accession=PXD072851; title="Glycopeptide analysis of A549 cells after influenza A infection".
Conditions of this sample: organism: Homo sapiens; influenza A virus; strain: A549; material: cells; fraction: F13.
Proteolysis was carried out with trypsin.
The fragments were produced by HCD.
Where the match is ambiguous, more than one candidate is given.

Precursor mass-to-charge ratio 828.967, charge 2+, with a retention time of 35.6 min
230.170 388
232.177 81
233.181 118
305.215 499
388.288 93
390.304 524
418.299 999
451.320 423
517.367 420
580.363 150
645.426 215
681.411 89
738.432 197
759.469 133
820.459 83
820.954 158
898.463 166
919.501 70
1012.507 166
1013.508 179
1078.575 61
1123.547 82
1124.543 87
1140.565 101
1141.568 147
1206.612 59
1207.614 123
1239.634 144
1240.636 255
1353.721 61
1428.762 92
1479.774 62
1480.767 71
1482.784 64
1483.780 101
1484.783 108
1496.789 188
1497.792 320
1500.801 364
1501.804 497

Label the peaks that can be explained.
whole tag = 305.215, a1 = 390.304, b1 = 418.299, y1 = 451.320, b2 = 517.367, y2 = 580.363, b3 = 645.426, y3 = 681.411, y4 = 738.432, b4 = 759.469, precursor-NH3(2+) = 820.459, precursor-NH3(2+) M+1 = 820.954, y5 = 898.463, b5 = 919.501, y6 = 1012.507, y6 M+1 = 1013.508, y7-NH3 = 1123.547, y7-NH3 M+1 = 1124.543, y7 = 1140.565, b8 = 1206.612, y8 = 1239.634

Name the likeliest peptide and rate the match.
[TMTpro]-IVQNC[Carbamidomethyl]GTEK[TMTpro]
Reliability: confident, 99%

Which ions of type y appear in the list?
y1, y2, y3, y4, y5, y6, y7 and y8.

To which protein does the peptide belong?
Metal transporter CNNM2 (CNNM2, Q9H8M5, Homo sapiens), residues 289 to 297; the same sequence is also encoded elsewhere (other genes: 1).